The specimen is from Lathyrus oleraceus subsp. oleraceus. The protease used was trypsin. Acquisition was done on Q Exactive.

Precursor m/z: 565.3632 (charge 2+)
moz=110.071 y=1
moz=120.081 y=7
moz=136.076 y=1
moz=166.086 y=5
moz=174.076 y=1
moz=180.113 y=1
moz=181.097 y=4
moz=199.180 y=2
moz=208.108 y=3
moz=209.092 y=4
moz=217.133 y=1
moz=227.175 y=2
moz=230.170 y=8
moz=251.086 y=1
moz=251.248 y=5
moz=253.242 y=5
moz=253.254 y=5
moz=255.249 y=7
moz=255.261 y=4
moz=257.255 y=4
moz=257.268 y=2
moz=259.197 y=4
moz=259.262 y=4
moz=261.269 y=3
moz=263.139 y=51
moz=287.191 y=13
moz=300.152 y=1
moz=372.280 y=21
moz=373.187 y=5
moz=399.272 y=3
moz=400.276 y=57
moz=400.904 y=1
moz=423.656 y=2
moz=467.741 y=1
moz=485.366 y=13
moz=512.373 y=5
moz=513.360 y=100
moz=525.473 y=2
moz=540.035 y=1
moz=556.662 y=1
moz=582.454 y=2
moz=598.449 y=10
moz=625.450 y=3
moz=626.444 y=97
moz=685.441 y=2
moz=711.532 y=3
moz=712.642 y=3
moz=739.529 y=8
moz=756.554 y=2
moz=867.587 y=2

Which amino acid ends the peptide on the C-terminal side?
Residue: phenylalanine (F).

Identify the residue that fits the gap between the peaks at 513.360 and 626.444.
The separation is 113.084, consistent with leucine or isoleucine (L/I) at residue mass 113.084.

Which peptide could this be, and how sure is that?
[TMT6plex]-GLILIQPF
P(correct): 99%

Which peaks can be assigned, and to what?
120.081 imm F | 166.086 y1 | 199.180 internal LI-CO | 227.175 internal LI | 230.170 cleaved tag | 259.197 a1 | 263.139 y2 | 287.191 b1 | 372.280 a2 | 373.187 y3-H2O | 400.276 b2 | 485.366 a3 | 513.360 b3 | 598.449 a4 | 626.444 b4 | 711.532 a5 | 739.529 b5 | 867.587 b6